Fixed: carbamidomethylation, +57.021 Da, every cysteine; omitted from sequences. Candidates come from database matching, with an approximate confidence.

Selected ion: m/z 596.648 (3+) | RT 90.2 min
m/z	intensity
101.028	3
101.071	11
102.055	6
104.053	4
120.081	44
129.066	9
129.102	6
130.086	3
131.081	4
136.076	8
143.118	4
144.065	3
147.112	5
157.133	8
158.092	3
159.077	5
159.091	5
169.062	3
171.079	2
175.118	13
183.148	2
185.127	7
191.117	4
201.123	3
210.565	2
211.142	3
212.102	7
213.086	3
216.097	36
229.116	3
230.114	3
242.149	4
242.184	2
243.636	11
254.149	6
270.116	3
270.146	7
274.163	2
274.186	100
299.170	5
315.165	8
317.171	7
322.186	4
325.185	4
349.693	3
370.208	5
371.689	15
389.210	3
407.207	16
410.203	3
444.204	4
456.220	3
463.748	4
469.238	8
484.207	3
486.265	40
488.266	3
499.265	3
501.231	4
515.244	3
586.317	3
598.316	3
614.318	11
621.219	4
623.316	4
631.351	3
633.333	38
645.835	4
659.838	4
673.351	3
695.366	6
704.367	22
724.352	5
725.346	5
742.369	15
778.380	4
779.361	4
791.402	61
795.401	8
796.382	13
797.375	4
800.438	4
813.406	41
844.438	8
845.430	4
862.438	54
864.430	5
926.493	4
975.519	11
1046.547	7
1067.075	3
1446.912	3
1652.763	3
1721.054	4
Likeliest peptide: TNVEGLQALASAFPDVR [0.99]
Modifications: none | Chemical formula: C78H126N22O26 | Theoretical neutral mass: 1786.9214 Da | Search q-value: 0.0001 | Protein match: Dimethylargininase (Mp_6g15230, A0AAF6BS91) | Order taken from the database: T1-N2
Fragment annotation: [(175.118, "y1"), (274.186, "y2"), (389.210, "y3"), (486.265, "y4"), (243.636, "y4 2+"), (633.333, "y5"), (317.171, "y5 2+"), (704.367, "y6"), (791.402, "y7"), (862.438, "y8"), (975.519, "y9"), (488.266, "y9 2+"), (216.097, "b2"), (315.165, "b3"), (444.204, "b4"), (501.231, "b5"), (614.318, "b6"), (742.369, "b7"), (813.406, "b8"), (926.493, "b9"), (158.092, "y1-NH3"), (469.238, "y4-NH3"), (484.207, "b5-NH3"), (725.346, "b7-NH3"), (795.401, "b8-H2O"), (796.382, "b8-NH3"), (586.317, "a6"), (131.081, "internal-AS-CO"), (157.133, "internal-AL-CO"), (159.077, "internal-AS"), (185.127, "internal-AL"), (201.123, "internal-VE-CO"), (212.102, "internal-ASA-H2O"), (213.086, "internal-PD"), (229.116, "internal-VE"), (230.114, "internal-ASA"), (242.149, "internal-LQ"), (299.170, "internal-GLQ"), (370.208, "internal-GLQA"), (101.071, "immonium Q"), (102.055, "immonium E"), (120.081, "immonium F")]

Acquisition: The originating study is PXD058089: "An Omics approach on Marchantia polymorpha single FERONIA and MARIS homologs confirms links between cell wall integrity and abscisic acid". The material is from Marchantia polymorpha. Thalli with rhizoids ground, urea/DTT extraction, chloroform-methanol precipitation, trypsin digest; pooled library SCX StageTip fractionation; EASY-nLC 1200 C18 nanoLC, Q Exactive Plus, data-dependent Top15 HCD. Experimental condition: run type: fraction series; material: thallus with rhizoids; pooled conditions: Tak-1, Tak-2, Mpfer-1, Mpmri-1; extract: strong cation exchange fractionation; fraction: SCX fraction 7. Digestion was done with trypsin. Instrument = Q Exactive Plus; fragmentation = HCD.